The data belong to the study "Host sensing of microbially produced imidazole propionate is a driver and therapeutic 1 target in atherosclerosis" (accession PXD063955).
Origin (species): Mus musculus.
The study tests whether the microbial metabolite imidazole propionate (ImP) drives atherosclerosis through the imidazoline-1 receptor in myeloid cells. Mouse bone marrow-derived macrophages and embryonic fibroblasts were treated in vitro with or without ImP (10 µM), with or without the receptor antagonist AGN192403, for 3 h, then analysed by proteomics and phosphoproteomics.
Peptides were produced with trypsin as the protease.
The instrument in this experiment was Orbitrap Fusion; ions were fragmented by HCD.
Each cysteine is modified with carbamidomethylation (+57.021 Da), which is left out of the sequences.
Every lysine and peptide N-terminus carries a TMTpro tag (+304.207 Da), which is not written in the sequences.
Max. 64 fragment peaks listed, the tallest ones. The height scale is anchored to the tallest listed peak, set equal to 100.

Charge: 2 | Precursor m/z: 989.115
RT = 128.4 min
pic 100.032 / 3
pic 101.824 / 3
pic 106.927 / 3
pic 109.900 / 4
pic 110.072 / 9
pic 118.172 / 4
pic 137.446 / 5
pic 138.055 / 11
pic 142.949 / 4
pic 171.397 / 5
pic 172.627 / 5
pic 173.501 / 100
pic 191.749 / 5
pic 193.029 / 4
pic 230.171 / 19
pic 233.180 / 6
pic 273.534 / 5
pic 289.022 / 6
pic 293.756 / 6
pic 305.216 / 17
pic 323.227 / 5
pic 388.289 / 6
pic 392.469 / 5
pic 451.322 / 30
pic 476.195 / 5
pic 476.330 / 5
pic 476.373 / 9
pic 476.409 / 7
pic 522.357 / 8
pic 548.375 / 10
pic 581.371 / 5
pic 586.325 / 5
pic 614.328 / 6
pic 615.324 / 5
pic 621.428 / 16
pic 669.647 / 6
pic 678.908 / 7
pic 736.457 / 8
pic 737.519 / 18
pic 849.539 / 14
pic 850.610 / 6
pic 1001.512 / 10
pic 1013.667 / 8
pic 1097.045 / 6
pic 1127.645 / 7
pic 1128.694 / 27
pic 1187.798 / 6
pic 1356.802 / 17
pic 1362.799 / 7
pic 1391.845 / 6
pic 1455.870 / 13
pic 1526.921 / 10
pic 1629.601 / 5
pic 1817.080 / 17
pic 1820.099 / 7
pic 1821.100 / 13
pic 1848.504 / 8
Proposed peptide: KLYDIDVAK
Confidence: 99%
Modified residues: only the fixed ones
Molecular formula: C73[13C]21H156N14[15N]6O24
Intensity explained: 35%
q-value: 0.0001
From protein: Large ribosomal subunit protein uL23 (Rpl23a, P62751)
Protein positions: 115-123
Neutral mass: 1976.215 Da
Fragment annotation:
pic 100.032 / 3 unassigned
pic 101.824 / 3 unassigned
pic 106.927 / 3 unassigned
pic 109.900 / 4 unassigned
pic 110.072 / 9 unassigned
pic 118.172 / 4 unassigned
pic 137.446 / 5 unassigned
pic 138.055 / 11 unassigned
pic 142.949 / 4 unassigned
pic 171.397 / 5 unassigned
pic 172.627 / 5 unassigned
pic 173.501 / 100 unassigned
pic 191.749 / 5 unassigned
pic 193.029 / 4 unassigned
pic 230.171 / 19 unassigned
pic 233.180 / 6 unassigned
pic 273.534 / 5 unassigned
pic 289.022 / 6 unassigned
pic 293.756 / 6 unassigned
pic 305.216 / 17 cleaved tag
pic 323.227 / 5 unassigned
pic 388.289 / 6 unassigned
pic 392.469 / 5 unassigned
pic 451.322 / 30 y1+
pic 476.195 / 5 unassigned
pic 476.330 / 5 unassigned
pic 476.373 / 9 unassigned
pic 476.409 / 7 unassigned
pic 522.357 / 8 y2+
pic 548.375 / 10 unassigned
pic 581.371 / 5 unassigned
pic 586.325 / 5 unassigned
pic 614.328 / 6 unassigned
pic 615.324 / 5 unassigned
pic 621.428 / 16 y3+
pic 669.647 / 6 unassigned
pic 678.908 / 7 b6++
pic 736.457 / 8 y4+
pic 737.519 / 18 b1+
pic 849.539 / 14 y5+
pic 850.610 / 6 b2+
pic 1001.512 / 10 unassigned
pic 1013.667 / 8 b3+
pic 1097.045 / 6 unassigned
pic 1127.645 / 7 y7+
pic 1128.694 / 27 b4+
pic 1187.798 / 6 unassigned
pic 1356.802 / 17 b6+
pic 1362.799 / 7 unassigned
pic 1391.845 / 6 unassigned
pic 1455.870 / 13 b7+
pic 1526.921 / 10 b8+
pic 1629.601 / 5 unassigned
pic 1817.080 / 17 unassigned
pic 1820.099 / 7 unassigned
pic 1821.100 / 13 unassigned
pic 1848.504 / 8 unassigned